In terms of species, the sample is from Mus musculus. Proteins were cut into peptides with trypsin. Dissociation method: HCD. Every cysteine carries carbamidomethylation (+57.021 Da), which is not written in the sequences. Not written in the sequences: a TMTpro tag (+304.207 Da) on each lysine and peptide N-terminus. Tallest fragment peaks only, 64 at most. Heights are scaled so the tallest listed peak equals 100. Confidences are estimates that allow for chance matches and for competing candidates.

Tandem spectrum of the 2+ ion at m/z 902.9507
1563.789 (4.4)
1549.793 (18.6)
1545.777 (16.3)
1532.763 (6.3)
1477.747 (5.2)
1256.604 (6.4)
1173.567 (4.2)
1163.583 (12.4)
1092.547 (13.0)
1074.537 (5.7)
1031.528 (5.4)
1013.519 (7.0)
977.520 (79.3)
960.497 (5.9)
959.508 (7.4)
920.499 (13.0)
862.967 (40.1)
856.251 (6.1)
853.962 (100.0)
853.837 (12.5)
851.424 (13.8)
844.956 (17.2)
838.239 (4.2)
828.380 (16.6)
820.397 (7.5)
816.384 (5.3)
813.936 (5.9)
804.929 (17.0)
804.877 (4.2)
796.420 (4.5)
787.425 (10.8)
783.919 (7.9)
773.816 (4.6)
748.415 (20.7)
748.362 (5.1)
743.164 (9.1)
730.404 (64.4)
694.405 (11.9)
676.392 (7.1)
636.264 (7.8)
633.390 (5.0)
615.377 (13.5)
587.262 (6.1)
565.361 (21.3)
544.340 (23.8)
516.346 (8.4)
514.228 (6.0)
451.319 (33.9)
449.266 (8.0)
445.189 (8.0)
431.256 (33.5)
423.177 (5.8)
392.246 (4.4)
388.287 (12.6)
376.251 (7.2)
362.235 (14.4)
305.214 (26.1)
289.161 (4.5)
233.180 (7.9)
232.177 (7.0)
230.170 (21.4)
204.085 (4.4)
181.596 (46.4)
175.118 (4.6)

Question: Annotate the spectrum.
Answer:
y1 451.319
y2 565.361
y3 694.405
y5 920.499
y6 977.520
y7 1092.547
y8 1163.583
b1 362.235
b5 828.380
y3-H2O 676.392
y6-H2O 959.508
y6-NH3 960.497
y7-H2O 1074.537
b2-H3PO4 431.256
b3-H3PO4 544.340
b4-H3PO4 615.377
b5-H3PO4 730.404
b6-H3PO4 787.425
b8-H3PO4 1013.519
b10-H3PO4 1256.604
prec-H3PO4++ 853.962
cleaved tag 305.214

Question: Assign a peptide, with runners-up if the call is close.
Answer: GS(ph)LADGPEENK
Probability correct: 99%